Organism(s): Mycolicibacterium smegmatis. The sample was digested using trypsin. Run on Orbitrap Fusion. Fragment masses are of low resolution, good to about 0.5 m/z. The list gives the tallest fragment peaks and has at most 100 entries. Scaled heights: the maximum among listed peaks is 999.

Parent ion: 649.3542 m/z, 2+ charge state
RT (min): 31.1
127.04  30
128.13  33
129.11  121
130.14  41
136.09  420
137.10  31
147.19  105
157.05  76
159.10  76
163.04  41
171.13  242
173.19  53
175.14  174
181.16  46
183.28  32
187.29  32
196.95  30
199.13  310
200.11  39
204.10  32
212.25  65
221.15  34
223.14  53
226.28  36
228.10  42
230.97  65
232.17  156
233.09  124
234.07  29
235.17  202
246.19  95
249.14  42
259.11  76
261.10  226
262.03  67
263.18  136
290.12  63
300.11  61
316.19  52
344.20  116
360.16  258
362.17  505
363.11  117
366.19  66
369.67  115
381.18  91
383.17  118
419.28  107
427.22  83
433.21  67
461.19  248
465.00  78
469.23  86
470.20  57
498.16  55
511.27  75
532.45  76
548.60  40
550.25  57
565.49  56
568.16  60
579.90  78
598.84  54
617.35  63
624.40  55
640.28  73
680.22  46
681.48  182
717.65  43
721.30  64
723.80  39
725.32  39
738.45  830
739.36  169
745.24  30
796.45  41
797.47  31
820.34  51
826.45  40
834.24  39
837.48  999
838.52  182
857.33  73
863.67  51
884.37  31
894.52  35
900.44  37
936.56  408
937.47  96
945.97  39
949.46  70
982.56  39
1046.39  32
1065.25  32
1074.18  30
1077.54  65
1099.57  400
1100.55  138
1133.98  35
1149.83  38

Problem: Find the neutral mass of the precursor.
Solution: Take the m/z, subtract 1.00728, multiply what remains by 2, and you get 1296.694 Da.

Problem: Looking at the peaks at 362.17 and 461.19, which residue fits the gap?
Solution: They sit 99.02 apart, and that matches valine (V) (residue mass 99.07).

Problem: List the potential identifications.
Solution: TPYVVGGLQHAR (secure, 99%)

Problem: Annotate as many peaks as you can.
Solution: 136.09 = immonium Y; 171.13 = a2; 175.14 = y1; 181.16 = b2-H2O; 199.13 = b2; 246.19 = y2; 344.20 = b3-H2O; 362.17 = b3; 363.11 = b3 M+1; 366.19 = y3-NH3; 369.67 = y7^2; 383.17 = y3; 419.28 = y8^2; 433.21 = a4; 461.19 = b4; 511.27 = y4; 617.35 = b6; 624.40 = y5; 681.48 = y6; 738.45 = y7; 739.36 = y7 M+1; 837.48 = y8; 838.52 = y8 M+1; 936.56 = y9; 937.47 = y9 M+1; 1099.57 = y10; 1100.55 = y10 M+1

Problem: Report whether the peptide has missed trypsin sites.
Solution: No site was missed.

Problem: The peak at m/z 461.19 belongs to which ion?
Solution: m/z 461.19 is assigned as b4, that is, the first 4 residues (TPYV), charge 1+.

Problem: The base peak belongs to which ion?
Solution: At m/z 837.48 the ion is y8, which denotes the last 8 residues (VGGLQHAR), charge 1+.